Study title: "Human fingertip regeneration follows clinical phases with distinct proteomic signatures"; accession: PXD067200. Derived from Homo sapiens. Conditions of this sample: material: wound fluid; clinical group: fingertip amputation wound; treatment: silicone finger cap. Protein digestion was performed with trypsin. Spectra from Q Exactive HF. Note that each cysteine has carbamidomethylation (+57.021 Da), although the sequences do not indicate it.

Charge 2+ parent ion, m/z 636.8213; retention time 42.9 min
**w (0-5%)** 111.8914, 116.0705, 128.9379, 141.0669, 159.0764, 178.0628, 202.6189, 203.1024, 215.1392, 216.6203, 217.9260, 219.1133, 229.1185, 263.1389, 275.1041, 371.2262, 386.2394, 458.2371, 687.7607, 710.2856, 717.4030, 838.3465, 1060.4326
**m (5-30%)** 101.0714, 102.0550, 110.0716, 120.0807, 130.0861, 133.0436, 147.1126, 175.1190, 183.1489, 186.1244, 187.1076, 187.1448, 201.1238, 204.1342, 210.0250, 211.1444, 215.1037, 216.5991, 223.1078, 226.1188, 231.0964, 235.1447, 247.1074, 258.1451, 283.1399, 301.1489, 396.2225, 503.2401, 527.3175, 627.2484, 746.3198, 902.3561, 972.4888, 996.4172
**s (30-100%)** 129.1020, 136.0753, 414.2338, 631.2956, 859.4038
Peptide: GDKIIDGAPCAR
Estimated probability: 0.99
Modified residues: only the fixed ones
Chemical formula: C52H89N17O18S
Theoretical neutral mass: 1271.6292 Da
Precursor error: -0.9 ppm
Explained intensity: 35%
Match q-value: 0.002
Cleavage: one end was not made by the enzyme
Order not fixed by the main ion series: G1-K3, G7-A8, P9-A11
Ion assignments: 133.0436 = immonium C(cam) | 175.1190 = y1 | 226.1188 = int GAP | 283.1399 = b3-H2O | 301.1489 = b3 | 386.2394 = a4 | 396.2225 = b4-H2O | 414.2338 = b4 | 503.2401 = y4 | 527.3175 = b5 | 631.2956 = y6 | 746.3198 = y7 | 859.4038 = y8 | 972.4888 = y9